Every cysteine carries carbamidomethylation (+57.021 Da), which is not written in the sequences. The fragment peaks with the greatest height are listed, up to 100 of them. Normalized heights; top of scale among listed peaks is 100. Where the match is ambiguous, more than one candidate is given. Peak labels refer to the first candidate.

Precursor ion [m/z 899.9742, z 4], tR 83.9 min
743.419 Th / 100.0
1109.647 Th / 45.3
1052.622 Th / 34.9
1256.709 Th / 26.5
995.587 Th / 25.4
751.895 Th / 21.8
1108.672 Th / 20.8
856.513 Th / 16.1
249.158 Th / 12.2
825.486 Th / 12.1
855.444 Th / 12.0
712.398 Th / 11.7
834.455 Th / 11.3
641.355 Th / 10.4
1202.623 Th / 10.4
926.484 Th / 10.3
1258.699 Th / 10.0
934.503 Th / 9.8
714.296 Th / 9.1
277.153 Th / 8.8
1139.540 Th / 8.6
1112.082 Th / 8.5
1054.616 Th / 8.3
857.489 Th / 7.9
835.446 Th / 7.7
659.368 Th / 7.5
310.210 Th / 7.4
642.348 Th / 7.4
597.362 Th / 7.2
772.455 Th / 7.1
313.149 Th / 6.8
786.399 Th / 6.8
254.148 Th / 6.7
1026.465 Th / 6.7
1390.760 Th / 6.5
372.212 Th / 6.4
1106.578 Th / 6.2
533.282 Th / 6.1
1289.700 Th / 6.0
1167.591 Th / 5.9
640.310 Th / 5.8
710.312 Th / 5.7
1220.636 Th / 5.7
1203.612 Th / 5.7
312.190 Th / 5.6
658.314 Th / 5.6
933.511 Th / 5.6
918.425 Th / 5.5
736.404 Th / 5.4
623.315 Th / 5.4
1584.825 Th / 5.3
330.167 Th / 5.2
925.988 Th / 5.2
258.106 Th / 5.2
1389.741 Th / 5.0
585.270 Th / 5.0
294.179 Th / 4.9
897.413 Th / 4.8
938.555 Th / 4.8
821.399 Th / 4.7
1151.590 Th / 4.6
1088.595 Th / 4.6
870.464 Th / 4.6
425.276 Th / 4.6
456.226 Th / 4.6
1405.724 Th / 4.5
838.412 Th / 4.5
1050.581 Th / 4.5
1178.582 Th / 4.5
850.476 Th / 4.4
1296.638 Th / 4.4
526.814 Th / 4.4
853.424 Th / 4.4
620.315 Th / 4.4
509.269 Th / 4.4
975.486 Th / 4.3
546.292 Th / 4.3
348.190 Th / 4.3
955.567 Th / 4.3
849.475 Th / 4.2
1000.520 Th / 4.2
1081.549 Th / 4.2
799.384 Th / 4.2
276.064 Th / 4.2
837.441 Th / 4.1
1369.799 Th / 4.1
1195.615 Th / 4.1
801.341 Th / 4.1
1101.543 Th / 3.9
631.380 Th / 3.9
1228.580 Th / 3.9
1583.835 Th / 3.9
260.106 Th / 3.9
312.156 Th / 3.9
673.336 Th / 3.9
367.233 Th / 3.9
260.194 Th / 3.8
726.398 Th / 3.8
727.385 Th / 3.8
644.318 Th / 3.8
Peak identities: y(4) = 533.282 | y(6) +PI = 743.419 | y(6)^2+ = 372.212 | y(8) +VL = 955.567 | y(9) +P = 1052.622 | y(9)^2+ = 526.814 | y(10) +G = 1109.647 | y(11) +F = 1256.709 | y(12) +I = 1369.799 | b(2) +YI = 277.153 | b(3) +A = 348.190 | b(5) +PT = 546.292 | b(6) +I = 659.368 | b(7) +L = 772.455 | b(11) = 1202.623 | y(6)-NH3 = 726.398 | b(6)-H2O = 641.355 | a(2) = 249.158 | a(6) = 631.380 | int(GPV) = 254.148 | int(PTI-H2O) = 294.179 | int(PVL) = 310.210 | int(PTI) = 312.190 | int(PQS) = 313.149 | int(LTD) = 330.167 | int(GPVL) = 367.233 | int(PTIL) = 425.276 | int(PVMQ) = 456.226 | int(PQSPV) = 509.269 | int(PVMQE) = 585.270 | int(PQSPVM) = 640.310
Plausible peptides:
1) YIAPTILTDVDPQSPVMQEEIFGPVLPIVCVR | 0.90
PTMs: only the fixed ones
Chemical formula: C164H262N38O48S2
Monoisotopic mass: 3595.8670 Da
Precursor error: +0.2 ppm
Intensity explained: 44%
Bond coverage: 13 of 31
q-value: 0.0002
Organism: Homo sapiens
Stretches of unproven order: Y1-I2, P4-T5, T8-D11, P12-E20, V25-L26, P27-I28, V29-R32

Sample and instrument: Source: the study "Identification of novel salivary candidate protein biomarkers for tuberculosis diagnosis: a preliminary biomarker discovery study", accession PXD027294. Organism of origin: Homo sapiens. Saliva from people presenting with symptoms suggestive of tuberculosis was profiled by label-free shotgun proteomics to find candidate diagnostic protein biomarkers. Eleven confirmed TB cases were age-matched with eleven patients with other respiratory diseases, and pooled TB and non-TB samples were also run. The proteins had been digested by trypsin. Spectra from Q Exactive, fragmentation method HCD.